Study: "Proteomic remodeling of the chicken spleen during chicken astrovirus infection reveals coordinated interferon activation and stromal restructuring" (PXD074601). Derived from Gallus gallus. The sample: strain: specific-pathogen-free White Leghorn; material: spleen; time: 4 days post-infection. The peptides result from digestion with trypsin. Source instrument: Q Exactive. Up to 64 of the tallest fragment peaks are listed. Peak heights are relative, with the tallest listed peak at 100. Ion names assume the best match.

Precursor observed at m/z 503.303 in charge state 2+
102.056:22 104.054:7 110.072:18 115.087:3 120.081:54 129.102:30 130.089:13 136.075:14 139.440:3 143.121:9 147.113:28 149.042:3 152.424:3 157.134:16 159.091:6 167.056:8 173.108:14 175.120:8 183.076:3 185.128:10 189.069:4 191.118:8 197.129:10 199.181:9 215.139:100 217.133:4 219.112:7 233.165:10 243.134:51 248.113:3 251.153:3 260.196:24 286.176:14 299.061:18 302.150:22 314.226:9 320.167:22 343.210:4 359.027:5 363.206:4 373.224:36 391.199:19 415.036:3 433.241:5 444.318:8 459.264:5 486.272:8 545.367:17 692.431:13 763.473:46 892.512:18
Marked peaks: y1 +K at 147.11; y2 +L at 260.20; y4 +AL at 444.32; y5 +T at 545.37; y6 +F at 692.43; y7 +A at 763.47; y8 +E at 892.51; b2 +LE at 243.13; y1-H2O at 129.10; y1-NH3 at 130.09; a2 at 215.14; a3 at 286.18; internal AL-CO at 157.13; internal AL at 185.13; internal AF-CO at 191.12; internal AF at 219.11; internal AFTA at 391.20; internal FTAL at 433.24; Imm-E at 102.06; Imm-F at 120.08
Interpretation: LEAFTALLK
Estimated probability: 99%
Calculated monoisotopic mass: 1004.5906 Da | Explained intensity: 64% | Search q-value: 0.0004 | Source protein: Glycine N-methyltransferase (GNMT, A0A8V0Z8I0) | Position in protein: 249-257 | Observed mass: 1004.591 Da | Order taken from the database: A6-L7